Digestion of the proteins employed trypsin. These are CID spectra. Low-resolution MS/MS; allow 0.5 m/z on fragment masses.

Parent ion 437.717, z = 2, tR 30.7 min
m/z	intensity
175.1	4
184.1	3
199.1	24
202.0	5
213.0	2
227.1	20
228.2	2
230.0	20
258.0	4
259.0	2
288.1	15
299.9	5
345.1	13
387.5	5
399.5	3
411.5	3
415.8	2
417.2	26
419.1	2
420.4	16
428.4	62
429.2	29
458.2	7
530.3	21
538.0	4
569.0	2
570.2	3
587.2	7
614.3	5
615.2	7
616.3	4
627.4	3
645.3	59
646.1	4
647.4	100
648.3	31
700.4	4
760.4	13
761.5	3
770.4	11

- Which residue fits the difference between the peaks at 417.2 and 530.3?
  Delta = 113.1; match: leucine or isoleucine (L/I) (residue mass 113.1).

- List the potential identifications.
  NDDLEIR
How sure: firm, 99%

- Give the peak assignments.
  175.1 = y1 | 202.0 = a2 | 213.0 = b2-NH3 | 230.0 = b2 | 288.1 = y2 | 345.1 = b3 | 417.2 = y3 | 428.4 = parent-H2O++ | 458.2 = b4 | 530.3 = y4 | 570.2 = b5-NH3 | 587.2 = b5 | 627.4 = y5-H2O | 645.3 = y5 | 700.4 = b6 | 760.4 = y6 | 761.5 = y6 M+1